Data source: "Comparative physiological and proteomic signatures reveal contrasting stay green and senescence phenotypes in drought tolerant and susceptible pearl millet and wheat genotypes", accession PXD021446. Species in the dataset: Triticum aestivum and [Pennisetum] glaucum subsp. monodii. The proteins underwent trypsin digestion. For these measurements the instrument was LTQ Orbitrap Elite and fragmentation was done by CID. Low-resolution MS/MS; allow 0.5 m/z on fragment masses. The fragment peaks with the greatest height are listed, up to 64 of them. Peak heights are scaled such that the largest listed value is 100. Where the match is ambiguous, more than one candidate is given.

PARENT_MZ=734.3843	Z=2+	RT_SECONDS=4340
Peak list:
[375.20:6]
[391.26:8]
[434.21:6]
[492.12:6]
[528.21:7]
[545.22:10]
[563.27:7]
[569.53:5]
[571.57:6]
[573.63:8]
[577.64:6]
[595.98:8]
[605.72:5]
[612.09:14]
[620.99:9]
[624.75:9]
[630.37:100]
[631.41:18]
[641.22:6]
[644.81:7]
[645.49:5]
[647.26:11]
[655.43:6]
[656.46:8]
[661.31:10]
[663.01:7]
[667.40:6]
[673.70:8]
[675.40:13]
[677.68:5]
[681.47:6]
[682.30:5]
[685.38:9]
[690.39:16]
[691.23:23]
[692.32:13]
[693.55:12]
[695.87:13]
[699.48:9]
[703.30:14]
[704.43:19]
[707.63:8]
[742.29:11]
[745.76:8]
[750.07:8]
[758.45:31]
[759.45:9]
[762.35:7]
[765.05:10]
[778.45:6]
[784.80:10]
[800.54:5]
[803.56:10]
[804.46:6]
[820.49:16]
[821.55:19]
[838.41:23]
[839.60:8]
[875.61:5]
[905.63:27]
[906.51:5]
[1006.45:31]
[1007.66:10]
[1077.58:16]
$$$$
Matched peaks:
m/z 375.20: y3
m/z 630.37: y6
m/z 758.45: y7
m/z 905.63: y8
m/z 1006.45: y9
m/z 1077.58: y10
m/z 620.99: y11(2+)
m/z 391.26: b3
m/z 563.27: b5
m/z 838.41: b7
m/z 545.22: b5-H2O
m/z 820.49: b7-H2O
m/z 434.21: a4
m/z 631.41: y6 13C
m/z 759.45: y7 13C
m/z 839.60: b7 13C
m/z 906.51: y8 13C
Suggested sequence: LNYATFQPGTTVR (99%)
Mods: none; Formula: C66H102N18O20; Precursor error: +1.5 ppm; Intensity explained: 44%; Backbone bonds with an ion: 7 of 12; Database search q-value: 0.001; Neutral mass: 1466.754 Da